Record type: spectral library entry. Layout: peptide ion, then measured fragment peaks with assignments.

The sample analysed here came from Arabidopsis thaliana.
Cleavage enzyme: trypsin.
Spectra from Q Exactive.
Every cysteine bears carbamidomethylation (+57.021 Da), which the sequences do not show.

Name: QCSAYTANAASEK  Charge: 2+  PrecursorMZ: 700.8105
101.071 <3319> <a_1>
110.072 <8638>
128.082 <576>
129.066 <6895>
129.102 <9999> <y_1-H2O>
130.086 <3783> <y_1-NH3>
133.043 <574> <immonium C(cam)>
136.076 <6557> <immonium Y>
146.093 <5587>
147.113 <8010> <y_1>
173.127 <1128>
175.119 <5182>
181.060 <2041>
229.101 <1228>
232.140 <8431>
240.097 <2064>
243.091 <2891>
244.073 <532>
244.165 <1512>
250.081 <3370>
258.145 <2083> <y_2-H2O>
268.093 <2240>
271.085 <2064> <b_2-H2O>
272.070 <3823> <b_2-NH3>
272.172 <5667>
276.155 <526> <y_2>
289.096 <1926> <b_2>
327.167 <525>
341.091 <8289>
359.101 <5633> <b_3-NH3>
363.187 <6265> <y_3>
412.131 <3891>
429.157 <1089> <b_4-H2O>
430.136 <1128> <b_4-NH3>
434.224 <4092> <y_4>
505.264 <4228> <y_5>
596.646 <520>
619.304 <3048> <y_6>
690.340 <5364> <y_7>
691.811 <1124> <parent-H2O^2>
692.304 <3035>
791.388 <8566> <y_8>
954.457 <4554> <y_9>
1112.532 <2149> <y_11>
1113.518 <1044>
Assignment confidence: very strong